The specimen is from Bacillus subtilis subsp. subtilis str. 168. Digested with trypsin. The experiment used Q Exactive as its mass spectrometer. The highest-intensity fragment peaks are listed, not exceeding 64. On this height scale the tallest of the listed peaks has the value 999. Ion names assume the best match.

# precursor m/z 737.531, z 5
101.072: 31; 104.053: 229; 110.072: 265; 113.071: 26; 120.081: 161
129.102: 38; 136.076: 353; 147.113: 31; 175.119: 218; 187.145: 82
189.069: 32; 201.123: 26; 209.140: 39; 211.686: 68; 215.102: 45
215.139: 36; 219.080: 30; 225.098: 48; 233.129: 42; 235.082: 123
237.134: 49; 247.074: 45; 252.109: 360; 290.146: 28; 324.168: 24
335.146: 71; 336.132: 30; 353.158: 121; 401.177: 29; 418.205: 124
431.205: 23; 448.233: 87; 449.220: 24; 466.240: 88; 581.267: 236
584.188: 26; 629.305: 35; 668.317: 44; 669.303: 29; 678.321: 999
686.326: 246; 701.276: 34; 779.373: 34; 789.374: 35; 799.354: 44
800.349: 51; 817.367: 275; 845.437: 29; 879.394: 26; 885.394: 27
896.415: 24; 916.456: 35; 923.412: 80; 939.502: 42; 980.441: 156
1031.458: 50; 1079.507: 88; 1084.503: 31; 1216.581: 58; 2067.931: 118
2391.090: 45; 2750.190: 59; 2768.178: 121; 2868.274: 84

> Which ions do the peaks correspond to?
678.32 y5 | 252.11 b2 | 136.08 imm Y | 817.37 b7 | 110.07 imm H | 686.33 b6 | 581.27 y4 | 104.05 imm M | 175.12 y1 | 120.08 imm F | 980.44 y8 | 418.21 y3 | 235.08 b2-17 | 353.16 b3 | 2768.18 y22 | 2067.93 y16 | 466.24 b4 | 1079.51 y9 | 448.23 b4-18 | 187.15 int TI-28 | 923.41 y22^3+ | 335.15 b3-18 | 2750.19 y22-18 | 1216.58 y10 | 1031.46 b9 | 237.13 int HV | 225.10 int SH | 2391.09 y19 | 215.10 int VD | 247.07 int DM | 668.32 b6-18 | 799.35 b7-18 | 209.14 int HV-28 | 215.14 int TI | 629.31 b5 | 789.37 a7 | 779.37 y6 | 189.07 int GM | 101.07 imm Q | 219.08 int MS | 336.13 b3-17 | 401.18 y3-17 | 669.30 b6-17 | 290.15 y2 | 324.17 int SHV | 896.42 y14^2+

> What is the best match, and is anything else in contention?
NHTIYGMVDMMSHVFEQYFHHVSNTPYQDR
Est. probability: 0.99

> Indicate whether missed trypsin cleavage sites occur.
No missed sites.